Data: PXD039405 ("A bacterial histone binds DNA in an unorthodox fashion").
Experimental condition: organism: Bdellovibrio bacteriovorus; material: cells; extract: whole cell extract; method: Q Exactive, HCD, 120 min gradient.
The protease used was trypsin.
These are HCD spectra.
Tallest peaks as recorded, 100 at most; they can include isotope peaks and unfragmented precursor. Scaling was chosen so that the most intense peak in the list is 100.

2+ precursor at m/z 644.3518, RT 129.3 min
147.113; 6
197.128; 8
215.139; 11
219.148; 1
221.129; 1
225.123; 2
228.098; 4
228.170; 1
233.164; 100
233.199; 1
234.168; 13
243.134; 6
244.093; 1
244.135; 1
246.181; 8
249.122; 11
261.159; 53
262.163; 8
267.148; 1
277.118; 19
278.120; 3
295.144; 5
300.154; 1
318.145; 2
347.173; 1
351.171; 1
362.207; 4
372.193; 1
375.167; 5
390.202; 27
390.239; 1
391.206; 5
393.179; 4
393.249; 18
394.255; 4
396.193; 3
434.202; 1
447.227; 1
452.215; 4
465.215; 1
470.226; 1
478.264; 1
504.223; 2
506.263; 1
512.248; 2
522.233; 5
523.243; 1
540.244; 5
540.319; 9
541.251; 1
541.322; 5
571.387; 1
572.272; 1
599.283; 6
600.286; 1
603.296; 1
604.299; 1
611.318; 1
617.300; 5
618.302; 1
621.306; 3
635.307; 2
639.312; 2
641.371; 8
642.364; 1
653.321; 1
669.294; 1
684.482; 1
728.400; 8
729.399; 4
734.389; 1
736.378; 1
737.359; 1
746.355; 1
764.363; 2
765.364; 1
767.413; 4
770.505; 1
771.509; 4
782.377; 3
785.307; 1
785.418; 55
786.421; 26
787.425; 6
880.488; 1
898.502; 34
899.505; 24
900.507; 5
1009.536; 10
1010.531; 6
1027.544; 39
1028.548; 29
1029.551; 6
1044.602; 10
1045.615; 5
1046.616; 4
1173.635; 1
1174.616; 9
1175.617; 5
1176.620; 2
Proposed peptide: LFEIGSTFFVK
Est. probability: 99%
Error: -1.6 ppm | Matched intensity: 84% | Backbone bonds with an ion: 10 of 10 | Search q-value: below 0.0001 | Protein: Phenylalanine--tRNA ligase beta subunit (pheT, Q6MMJ1) | Residues: 585-595 | Measured neutral mass: 1286.689 Da | Order not fixed by the main ion series: none
Peak labels: y1 = 147.113, int EI-28 = 215.139, int TF-28 = 221.129, int EI-18 = 225.123, y2-18 = 228.170, a2 = 233.164, a2 isotope = 234.168, int EI = 243.134, int EI isotope = 244.135, y2 = 246.181, int TF = 249.122, b2 = 261.159, b2 isotope = 262.163, int FF-28 = 267.148, int FE = 277.118, int FE isotope = 278.120, int FF = 295.144, int EIG = 300.154, a3 = 362.207, b3-18 = 372.193, b3 = 390.202, b3 isotope = 391.206, int GSTF = 393.179, y3 = 393.249, y3 isotope = 394.255, int TFF = 396.193, int FEIG = 447.227, y4 = 540.319, y4 isotope = 541.322, y5 = 641.371, y6 = 728.400, y6 isotope = 729.399, y7-18 = 767.413, y7 = 785.418, y7 isotope = 786.421, y7 2nd isotope = 787.425, y8-18 = 880.488, y8 = 898.502, y8 isotope = 899.505, y8 2nd isotope = 900.507, y9-18 = 1009.536, y9-18 isotope = 1010.531, y9 = 1027.544, y9 isotope = 1028.548, y9 2nd isotope = 1029.551, y10 = 1174.616, y10 isotope = 1175.617, y10 2nd isotope = 1176.620